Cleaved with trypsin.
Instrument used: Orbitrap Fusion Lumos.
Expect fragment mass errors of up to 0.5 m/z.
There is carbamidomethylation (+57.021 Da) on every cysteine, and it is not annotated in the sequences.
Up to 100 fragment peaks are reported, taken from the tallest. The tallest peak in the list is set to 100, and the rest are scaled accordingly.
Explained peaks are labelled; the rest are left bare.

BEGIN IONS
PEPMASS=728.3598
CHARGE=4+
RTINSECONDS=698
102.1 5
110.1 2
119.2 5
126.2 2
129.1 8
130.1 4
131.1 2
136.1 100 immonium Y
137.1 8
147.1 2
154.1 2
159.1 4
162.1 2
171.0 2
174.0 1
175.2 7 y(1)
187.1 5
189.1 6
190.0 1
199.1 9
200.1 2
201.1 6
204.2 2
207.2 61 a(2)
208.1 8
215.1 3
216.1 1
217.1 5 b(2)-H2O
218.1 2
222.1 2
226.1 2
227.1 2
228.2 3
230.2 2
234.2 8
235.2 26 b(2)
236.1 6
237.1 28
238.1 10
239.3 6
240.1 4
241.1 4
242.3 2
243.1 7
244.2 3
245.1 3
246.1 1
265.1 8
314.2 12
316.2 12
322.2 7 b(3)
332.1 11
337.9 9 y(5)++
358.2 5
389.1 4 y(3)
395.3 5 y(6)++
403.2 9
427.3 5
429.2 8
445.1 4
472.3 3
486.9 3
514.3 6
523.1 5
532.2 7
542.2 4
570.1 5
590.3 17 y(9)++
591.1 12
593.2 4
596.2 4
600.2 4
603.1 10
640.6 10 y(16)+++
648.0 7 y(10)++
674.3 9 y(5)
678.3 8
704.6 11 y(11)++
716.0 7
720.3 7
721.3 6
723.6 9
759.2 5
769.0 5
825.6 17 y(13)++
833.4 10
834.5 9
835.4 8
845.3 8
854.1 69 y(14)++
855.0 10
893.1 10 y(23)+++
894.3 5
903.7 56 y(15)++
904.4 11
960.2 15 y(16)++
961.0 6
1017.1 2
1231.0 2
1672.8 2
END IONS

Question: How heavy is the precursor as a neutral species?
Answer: The value is 2909.410 Da, the product of (m/z − 1.00728) and 4.

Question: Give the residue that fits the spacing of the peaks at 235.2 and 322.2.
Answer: The residue mass of serine (S) is 87.0, which matches the gap of 87.0.

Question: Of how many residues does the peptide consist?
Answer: The peptide is 25 residues long.

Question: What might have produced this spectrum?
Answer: YASEDAELLLVGNKLDCETDREITR 0.99

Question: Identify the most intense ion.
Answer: m/z 136.1 is immonium Y: the immonium ion of tyrosine.

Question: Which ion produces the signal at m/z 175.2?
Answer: You are looking at y(1) at m/z 175.2, which corresponds to the last residue (R), charge 1+.

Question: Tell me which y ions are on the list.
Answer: y1, y3, y5, y6, y9, y10, y11, y13, y14, y15, y16 and y23.

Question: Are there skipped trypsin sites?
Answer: Cleavage did not occur after K14 and R21; the total is 2.